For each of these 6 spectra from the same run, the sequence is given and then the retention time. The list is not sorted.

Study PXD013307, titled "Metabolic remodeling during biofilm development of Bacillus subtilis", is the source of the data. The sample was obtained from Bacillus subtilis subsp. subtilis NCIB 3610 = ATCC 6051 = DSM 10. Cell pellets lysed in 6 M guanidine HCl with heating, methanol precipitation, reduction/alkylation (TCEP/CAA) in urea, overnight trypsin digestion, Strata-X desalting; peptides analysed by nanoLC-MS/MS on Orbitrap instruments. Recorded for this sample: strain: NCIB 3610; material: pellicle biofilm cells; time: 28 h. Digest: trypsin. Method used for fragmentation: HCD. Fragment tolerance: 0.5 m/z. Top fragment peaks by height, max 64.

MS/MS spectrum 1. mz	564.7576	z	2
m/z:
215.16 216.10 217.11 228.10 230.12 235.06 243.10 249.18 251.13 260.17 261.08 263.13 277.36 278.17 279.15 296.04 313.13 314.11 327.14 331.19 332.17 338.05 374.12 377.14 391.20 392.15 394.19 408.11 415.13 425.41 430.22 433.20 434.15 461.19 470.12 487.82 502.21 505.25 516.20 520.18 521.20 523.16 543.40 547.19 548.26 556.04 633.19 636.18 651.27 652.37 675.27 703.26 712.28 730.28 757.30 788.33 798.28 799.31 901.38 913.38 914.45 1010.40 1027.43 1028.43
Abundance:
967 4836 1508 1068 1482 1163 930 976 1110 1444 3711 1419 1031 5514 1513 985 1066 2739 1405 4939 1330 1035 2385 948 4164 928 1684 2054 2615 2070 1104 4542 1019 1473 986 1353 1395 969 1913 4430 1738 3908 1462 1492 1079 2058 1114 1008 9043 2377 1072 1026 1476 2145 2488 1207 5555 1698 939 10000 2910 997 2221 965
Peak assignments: y2 at 278.17, y3 at 391.20, y4 at 520.18, y5 at 651.27, y6 at 798.28, y7 at 913.38, y8 at 1027.43, b2 at 216.10, b3 at 331.19, y4-H2O at 502.21, y8-NH3 at 1010.40, b3-H2O at 313.13, b3-NH3 at 314.11, y4++ or y2-NH3 at 261.08, y3 13C at 392.15, y4 13C at 521.20, y5 13C at 652.37, y6 13C at 799.31, y7 13C at 914.45, y8 13C at 1028.43
Call: TNDFMEIMK (confident)
Recorded at 42.4 min

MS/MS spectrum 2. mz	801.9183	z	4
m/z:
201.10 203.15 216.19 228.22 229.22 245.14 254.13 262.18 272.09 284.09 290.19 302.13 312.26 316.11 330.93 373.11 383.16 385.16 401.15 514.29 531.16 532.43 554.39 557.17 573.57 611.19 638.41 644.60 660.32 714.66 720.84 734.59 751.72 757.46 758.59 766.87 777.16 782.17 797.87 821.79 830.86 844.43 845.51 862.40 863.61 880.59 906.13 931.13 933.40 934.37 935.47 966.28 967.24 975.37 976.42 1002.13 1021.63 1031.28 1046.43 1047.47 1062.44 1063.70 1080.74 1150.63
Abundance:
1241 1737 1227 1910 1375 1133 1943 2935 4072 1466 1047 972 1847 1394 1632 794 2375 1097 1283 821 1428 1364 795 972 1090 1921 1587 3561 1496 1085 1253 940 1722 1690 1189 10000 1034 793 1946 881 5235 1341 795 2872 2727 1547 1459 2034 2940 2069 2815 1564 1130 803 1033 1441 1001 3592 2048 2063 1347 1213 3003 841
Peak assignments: y2 at 262.18, y5 at 660.32, y8 at 975.37, y9 at 1062.44, y14++ at 766.87, y15++ at 830.86, y18++ at 966.28, y18+++ at 644.60, y25+++ at 906.13, b2 at 203.15, b3 at 290.19, b9 at 933.40, b10 at 1046.43, b11++ at 573.57, b18++ at 935.47, y2-NH3 at 245.14, y3-H2O at 373.11, b3-H2O at 272.09, b4-H2O at 385.16, b8-H2O or y7-H2O at 844.43, y7 or b8 at 862.40, b9 13C at 934.37
Call: TTSISKDEAIVEATVKPVDASSLSDRIEDK (confident)
Recorded at 42.2 min

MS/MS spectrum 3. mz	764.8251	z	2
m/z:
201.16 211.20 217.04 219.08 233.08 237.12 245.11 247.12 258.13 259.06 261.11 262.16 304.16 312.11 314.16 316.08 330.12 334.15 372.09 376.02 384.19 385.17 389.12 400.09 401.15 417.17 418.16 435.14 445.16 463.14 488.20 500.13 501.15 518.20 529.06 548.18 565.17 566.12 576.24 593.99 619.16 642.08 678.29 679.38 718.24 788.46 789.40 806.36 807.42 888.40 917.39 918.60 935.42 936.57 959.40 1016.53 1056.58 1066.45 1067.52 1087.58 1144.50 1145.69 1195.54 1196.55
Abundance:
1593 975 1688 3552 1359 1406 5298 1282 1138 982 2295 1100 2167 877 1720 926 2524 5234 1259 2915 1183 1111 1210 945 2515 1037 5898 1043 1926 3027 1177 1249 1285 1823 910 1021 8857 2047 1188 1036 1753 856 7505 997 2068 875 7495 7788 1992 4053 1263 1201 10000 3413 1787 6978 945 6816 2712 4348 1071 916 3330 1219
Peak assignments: y2 at 304.16, y3 at 418.16, y4 at 565.17, y5 at 678.29, y6 at 806.36, y7 at 935.42, y8 at 1066.45, y9 at 1195.54, b2 at 219.08, b3 at 334.15, b4 at 463.14, y3-NH3 at 401.15, y4-NH3 at 548.18, y6-NH3 at 789.40, y7-H2O at 917.39, b3-H2O at 316.08, b4-H2O at 445.16, b5-H2O at 576.24, a4 at 435.14, y5 13C at 679.38, y6 13C at 807.42, y7 13C at 936.57, y8 13C at 1067.52, y9 13C at 1196.55
Call: SMDEMEQLFNER (confident)
Recorded at 46.1 min

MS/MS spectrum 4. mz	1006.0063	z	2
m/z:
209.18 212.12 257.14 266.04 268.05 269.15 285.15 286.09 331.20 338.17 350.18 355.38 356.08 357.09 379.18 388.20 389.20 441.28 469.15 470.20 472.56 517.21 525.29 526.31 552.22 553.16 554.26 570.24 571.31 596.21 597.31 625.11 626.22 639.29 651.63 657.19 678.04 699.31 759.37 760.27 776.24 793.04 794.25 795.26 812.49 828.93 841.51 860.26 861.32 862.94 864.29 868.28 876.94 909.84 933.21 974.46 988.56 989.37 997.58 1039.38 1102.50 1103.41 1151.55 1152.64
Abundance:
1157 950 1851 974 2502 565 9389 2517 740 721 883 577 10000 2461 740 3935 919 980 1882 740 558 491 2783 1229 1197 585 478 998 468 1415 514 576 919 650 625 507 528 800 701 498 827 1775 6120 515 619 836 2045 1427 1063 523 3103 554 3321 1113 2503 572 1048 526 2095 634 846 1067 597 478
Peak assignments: y3 at 331.20, y4 at 388.20, y5 at 525.29, y6 at 596.21, y7 at 759.37, y8 at 860.26, y10 at 1102.50, y12++ at 678.04, y16++ at 864.29, b2 at 285.15, b3 at 356.08, b4 at 469.15, b5 at 570.24, b6 at 657.19, b7 at 794.25, b10 at 1151.55, b3-H2O at 338.17, b5-H2O at 552.22, b6-H2O at 639.29, b7-H2O at 776.24, a2 at 257.14, a4 at 441.28, b3 13C at 357.09, y4 13C at 389.20, b4 13C at 470.20, y5 13C at 526.31, b5-H2O 13C at 553.16, b5 13C at 571.31, y6 13C at 597.31, b7 13C at 795.26, b10 13C at 1152.64
Call: FHALTSHDEITYAHGALK (confident)
Recorded at 29.3 min

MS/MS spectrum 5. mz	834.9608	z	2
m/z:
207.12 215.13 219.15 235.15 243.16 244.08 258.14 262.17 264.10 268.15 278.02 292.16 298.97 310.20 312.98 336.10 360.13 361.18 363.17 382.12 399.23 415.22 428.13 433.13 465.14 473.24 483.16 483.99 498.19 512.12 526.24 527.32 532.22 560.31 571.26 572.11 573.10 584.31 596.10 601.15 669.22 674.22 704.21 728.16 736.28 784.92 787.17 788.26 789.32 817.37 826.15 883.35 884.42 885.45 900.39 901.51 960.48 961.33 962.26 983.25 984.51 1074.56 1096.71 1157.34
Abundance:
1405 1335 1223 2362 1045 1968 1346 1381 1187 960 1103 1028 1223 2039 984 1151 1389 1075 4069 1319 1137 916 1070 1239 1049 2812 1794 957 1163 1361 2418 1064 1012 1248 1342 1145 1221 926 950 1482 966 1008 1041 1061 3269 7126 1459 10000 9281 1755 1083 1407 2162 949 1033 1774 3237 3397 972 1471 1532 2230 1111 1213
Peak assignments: y4 at 473.24, y5 at 560.31, y6 at 674.22, y8 at 900.39, y13++ at 736.28, y14++ at 784.92, y3-NH3 at 399.23, b3-H2O at 278.02, a3 at 268.15, a4 at 428.13, p-H2O++ at 826.15
Call: TPPC(cam)AELIINSGIKR (confident)
Recorded at 38.1 min

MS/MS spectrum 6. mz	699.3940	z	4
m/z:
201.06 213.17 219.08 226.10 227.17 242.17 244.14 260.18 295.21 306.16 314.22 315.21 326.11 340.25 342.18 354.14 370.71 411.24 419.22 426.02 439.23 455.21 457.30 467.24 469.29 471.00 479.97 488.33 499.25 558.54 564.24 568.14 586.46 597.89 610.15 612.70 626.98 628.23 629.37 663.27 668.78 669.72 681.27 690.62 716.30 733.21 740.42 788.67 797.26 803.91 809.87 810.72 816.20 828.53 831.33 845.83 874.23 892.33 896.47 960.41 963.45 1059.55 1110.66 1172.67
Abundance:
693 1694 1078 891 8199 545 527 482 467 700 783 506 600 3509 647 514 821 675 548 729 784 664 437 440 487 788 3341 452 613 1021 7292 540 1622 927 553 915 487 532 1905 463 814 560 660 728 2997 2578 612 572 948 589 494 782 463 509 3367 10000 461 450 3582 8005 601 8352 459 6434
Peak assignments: y2 at 260.18, y11++ at 612.70, y12++ at 668.78, y13++ at 733.21, y14++ at 797.26, y15++ at 845.83, y15+++ at 564.24, y16++ at 896.47, y16+++ at 597.89, b2 at 219.08, y2-H2O at 242.17, b2-H2O at 201.06, b3-H2O at 314.22
Call: MSIQDTNTITPQQLINIRPVIASIK (confident)
Recorded at 53.2 min